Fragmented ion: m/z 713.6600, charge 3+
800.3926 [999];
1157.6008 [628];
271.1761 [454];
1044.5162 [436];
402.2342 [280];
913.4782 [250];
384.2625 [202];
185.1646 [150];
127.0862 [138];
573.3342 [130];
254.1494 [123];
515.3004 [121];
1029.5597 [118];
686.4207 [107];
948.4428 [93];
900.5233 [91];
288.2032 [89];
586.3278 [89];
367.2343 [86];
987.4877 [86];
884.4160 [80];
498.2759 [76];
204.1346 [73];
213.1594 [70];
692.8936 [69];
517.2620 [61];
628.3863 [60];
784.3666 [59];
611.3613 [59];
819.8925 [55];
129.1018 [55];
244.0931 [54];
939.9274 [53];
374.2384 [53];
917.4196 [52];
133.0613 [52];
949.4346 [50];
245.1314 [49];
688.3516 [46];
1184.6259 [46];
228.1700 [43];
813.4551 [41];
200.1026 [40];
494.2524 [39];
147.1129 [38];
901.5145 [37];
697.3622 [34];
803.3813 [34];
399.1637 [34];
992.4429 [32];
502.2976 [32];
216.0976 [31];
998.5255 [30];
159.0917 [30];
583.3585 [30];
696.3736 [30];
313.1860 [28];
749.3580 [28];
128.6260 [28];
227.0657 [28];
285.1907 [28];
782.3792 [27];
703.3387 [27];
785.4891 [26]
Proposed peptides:
  DQQEAALVDMVNDGVEDLR with a sodium ion in place of a proton (+21.982 Da); the site is not settled | 0.90
Protein match: Glutathione S-transferase P (GSTP1, P09211); Organism: Homo sapiens
Assigned peaks:
800.3926 [999] [n/a];
1157.6008 [628] [n/a];
271.1761 [454] [y2-NH3+];
1044.5162 [436] [n/a];
402.2342 [280] [n/a];
913.4782 [250] [n/a];
384.2625 [202] [n/a];
185.1646 [150] [n/a];
127.0862 [138] [n/a];
573.3342 [130] [n/a];
254.1494 [123] [n/a];
515.3004 [121] [n/a];
1029.5597 [118] [n/a];
686.4207 [107] [n/a];
948.4428 [93] [y17++];
900.5233 [91] [n/a];
288.2032 [89] [y2+];
586.3278 [89] [n/a];
367.2343 [86] [n/a];
987.4877 [86] [n/a];
884.4160 [80] [y16++];
498.2759 [76] [n/a];
204.1346 [73] [n/a];
213.1594 [70] [n/a];
692.8936 [69] [n/a];
517.2620 [61] [n/a];
628.3863 [60] [n/a];
784.3666 [59] [y14++];
611.3613 [59] [n/a];
819.8925 [55] [y15++];
129.1018 [55] [n/a];
244.0931 [54] [b2+];
939.9274 [53] [y17-NH3++];
374.2384 [53] [n/a];
917.4196 [52] [y8+];
133.0613 [52] [n/a];
949.4346 [50] [n/a];
245.1314 [49] [n/a];
688.3516 [46] [y6+];
1184.6259 [46] [n/a];
228.1700 [43] [n/a];
813.4551 [41] [n/a];
200.1026 [40] [n/a];
494.2524 [39] [n/a];
147.1129 [38] [n/a];
901.5145 [37] [n/a];
697.3622 [34] [n/a];
803.3813 [34] [y7+];
399.1637 [34] [n/a];
992.4429 [32] [b9+];
502.2976 [32] [n/a];
216.0976 [31] [a2+];
998.5255 [30] [n/a];
159.0917 [30] [n/a];
583.3585 [30] [n/a];
696.3736 [30] [n/a];
313.1860 [28] [n/a];
749.3580 [28] [n/a];
128.6260 [28] [n/a];
227.0657 [28] [b2-NH3+];
285.1907 [28] [n/a];
782.3792 [27] [n/a];
703.3387 [27] [n/a];
785.4891 [26] [n/a]

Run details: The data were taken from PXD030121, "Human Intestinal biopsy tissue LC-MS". The sample derives from Homo sapiens. Sample details: material: colon biopsy tissue; clinical group: severe ulcerative colitis; treatment: none (no infliximab history). Peptides were produced with trypsin as the protease. The instrument in this experiment was Orbitrap Exploris 480; ions were fragmented by HCD.